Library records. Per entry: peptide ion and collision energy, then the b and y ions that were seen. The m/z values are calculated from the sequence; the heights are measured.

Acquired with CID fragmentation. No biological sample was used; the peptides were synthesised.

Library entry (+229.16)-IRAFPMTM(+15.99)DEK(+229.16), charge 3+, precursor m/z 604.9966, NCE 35
peak 505.318 100.0 y_2; peak 654.836 75.0 b_9^2; peak 376.276 50.0 y_1; peak 523.805 50.0 b_7^2
peak 620.345 50.0 y_3

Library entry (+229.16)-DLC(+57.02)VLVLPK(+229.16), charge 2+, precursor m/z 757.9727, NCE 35
peak 473.328 100.0 y_2; peak 929.533 66.0 b_6; peak 1042.617 57.0 b_7; peak 830.464 43.0 b_5
peak 586.413 29.0 y_3; peak 717.380 29.0 b_4; peak 798.565 21.0 y_5; peak 685.481 20.0 y_4
peak 618.312 19.0 b_3; peak 376.276 17.0 y_1; peak 345.197 11.0 b_1; peak 1057.664 9.0 y_7
peak 458.281 7.0 b_2; peak 897.633 7.0 y_6; peak 1170.748 4.0 y_8; peak 585.878 2.0 y_8^2

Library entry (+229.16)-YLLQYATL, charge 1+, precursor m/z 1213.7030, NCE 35
peak 981.561 100.0 b_6; peak 1082.608 79.0 b_7; peak 910.524 76.0 b_5; peak 747.460 68.0 b_4
peak 619.402 31.0 b_3; peak 506.318 22.0 b_2; peak 393.234 9.0 b_1; peak 821.477 4.0 y_7

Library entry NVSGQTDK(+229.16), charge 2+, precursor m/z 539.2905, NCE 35
peak 864.462 100.0 y_6; peak 432.735 66.0 y_6^2; peak 592.350 56.0 y_3; peak 214.119 39.0 b_2
peak 491.303 38.0 y_2; peak 777.430 34.0 y_5; peak 486.231 29.0 b_5; peak 376.276 26.0 y_1
peak 482.269 25.0 y_7^2; peak 720.409 16.0 y_4; peak 587.278 14.0 b_6; peak 702.305 13.0 b_7
peak 301.151 12.0 b_3; peak 360.708 6.0 y_4^2; peak 358.172 4.0 b_4

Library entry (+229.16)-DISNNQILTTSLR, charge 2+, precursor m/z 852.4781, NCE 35
peak 1246.675 100.0 y_11; peak 345.197 95.7 b_1; peak 901.458 82.6 b_6; peak 1014.542 82.6 b_7
peak 1359.759 78.3 y_12; peak 1127.626 67.4 b_8; peak 690.414 58.7 y_6; peak 458.281 43.5 b_2
peak 577.330 37.0 y_5; peak 803.499 37.0 y_7; peak 1159.643 34.8 y_10; peak 1045.600 32.6 y_9
peak 659.356 30.4 b_4; peak 1228.673 30.4 b_9; peak 773.399 28.3 b_5; peak 545.313 26.1 b_3
peak 931.557 21.7 y_8; peak 476.283 19.6 y_4; peak 1529.837 13.0 b_12; peak 345.711 10.9 y_6^2
peak 375.235 8.7 y_3; peak 1329.721 8.7 b_10; peak 1416.753 6.5 b_11; peak 288.203 2.2 y_2

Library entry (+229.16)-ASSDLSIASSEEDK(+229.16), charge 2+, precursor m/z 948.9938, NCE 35
peak 590.298 100.0 b_4; peak 1307.689 67.0 y_10; peak 376.276 56.0 y_1; peak 994.489 52.0 y_7
peak 1521.712 52.0 b_13; peak 790.414 40.0 b_6; peak 923.452 33.0 y_6; peak 903.498 31.0 b_7
peak 974.536 28.0 b_8; peak 1194.605 27.0 y_9; peak 703.382 25.0 b_5; peak 1107.573 20.0 y_8
peak 836.420 17.0 y_5; peak 620.345 16.0 y_3; peak 491.303 14.0 y_2; peak 1277.642 12.0 b_11
peak 1061.568 11.0 b_9; peak 1406.685 10.0 b_12; peak 1596.780 8.0 y_13; peak 301.207 7.0 b_1
peak 388.239 7.0 b_2; peak 749.388 7.0 y_4; peak 475.271 6.0 b_3; peak 1422.716 6.0 y_11
peak 1509.748 5.0 y_12; peak 1148.600 3.0 b_10

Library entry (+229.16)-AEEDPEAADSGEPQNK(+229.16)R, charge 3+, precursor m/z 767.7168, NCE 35
peak 814.416 100.0 y_13^2; peak 674.319 59.0 b_4; peak 572.817 54.0 y_8^2; peak 436.269 27.0 y_5^2
peak 1157.516 16.0 b_9; peak 701.368 15.0 y_11^2; peak 871.531 9.0 y_5; peak 559.292 6.0 b_3
peak 900.415 6.0 b_6; peak 1064.016 6.0 b_16^2; peak 1430.612 6.0 b_12; peak 630.331 4.0 y_9^2
peak 1000.972 4.0 y_16^2; peak 430.250 3.0 b_2; peak 529.301 3.0 y_7^2; peak 665.849 3.0 y_10^2
peak 936.450 3.0 y_15^2; peak 1042.489 3.0 b_8; peak 301.207 2.0 b_1; peak 646.420 2.0 y_3
peak 971.452 2.0 b_7; peak 1057.595 2.0 y_7; peak 1144.627 2.0 y_8; peak 532.377 1.0 y_2

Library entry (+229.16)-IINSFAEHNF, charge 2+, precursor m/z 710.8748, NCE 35
peak 628.335 100.0 b_9^2; peak 571.314 43.0 b_8^2; peak 1004.561 42.0 b_7; peak 875.519 11.0 b_6
peak 417.188 9.0 y_3; peak 804.482 7.0 b_5; peak 546.231 5.0 y_4; peak 1141.620 4.0 b_8
peak 570.381 3.0 b_3; peak 617.268 3.0 y_5; peak 657.413 3.0 b_4; peak 280.129 2.0 y_2
peak 343.254 2.0 b_1; peak 456.338 2.0 b_2; peak 1078.495 2.0 y_9; peak 965.411 1.0 y_8

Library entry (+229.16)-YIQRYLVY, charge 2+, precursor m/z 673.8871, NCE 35
peak 583.350 100.0 b_7^2; peak 533.816 56.0 b_6^2; peak 395.742 17.0 b_4^2; peak 954.541 16.0 y_7
peak 477.774 13.0 y_7^2; peak 393.234 11.0 b_1; peak 506.318 11.0 b_2; peak 1066.625 9.0 b_6
peak 634.376 7.0 b_3; peak 841.457 6.0 y_6; peak 281.150 4.0 y_2; peak 713.398 3.0 y_5
peak 790.477 3.0 b_4; peak 1165.693 3.0 b_7; peak 394.234 2.0 y_3; peak 557.297 2.0 y_4
peak 953.541 2.0 b_5

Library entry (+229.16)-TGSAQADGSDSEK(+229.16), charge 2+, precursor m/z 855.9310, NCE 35
peak 592.350 100.0 y_3; peak 1119.512 46.4 b_10; peak 376.276 25.0 y_1; peak 674.367 25.0 b_5
peak 794.409 25.0 y_5; peak 860.431 21.4 b_7; peak 745.404 17.9 b_6; peak 1037.495 17.9 y_8
peak 475.271 14.3 b_3; peak 388.239 10.7 b_2; peak 546.308 10.7 b_4; peak 662.315 10.7 y_11^2
peak 707.377 10.7 y_4; peak 966.458 10.7 y_7; peak 1004.485 10.7 b_9; peak 1380.644 10.7 y_12
peak 331.218 7.1 b_1; peak 505.318 7.1 y_2; peak 1335.586 7.1 b_12; peak 583.280 3.6 y_9^2
peak 1165.553 3.6 y_9

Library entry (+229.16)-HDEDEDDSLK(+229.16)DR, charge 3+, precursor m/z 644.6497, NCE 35
peak 879.415 100.0 b_11^2; peak 482.256 91.0 b_2; peak 424.264 72.0 y_5^2; peak 603.812 57.0 y_8^2
peak 726.326 53.0 b_4; peak 1085.422 29.0 b_7; peak 970.395 26.0 b_6; peak 725.847 17.0 y_10^2
peak 783.360 15.0 y_11^2; peak 539.291 14.0 y_7^2; peak 611.299 8.0 b_3; peak 661.325 8.0 y_9^2
peak 855.368 8.0 b_5; peak 821.902 7.0 b_10^2; peak 367.229 6.0 b_1; peak 543.215 5.0 b_7^2
peak 586.731 5.0 b_8^2; peak 847.520 4.0 y_5; peak 363.666 3.0 b_4^2; peak 485.701 3.0 b_6^2
peak 380.748 2.0 y_4^2; peak 428.188 2.0 b_5^2; peak 962.547 2.0 y_6; peak 324.206 1.0 y_3^2
peak 760.488 1.0 y_4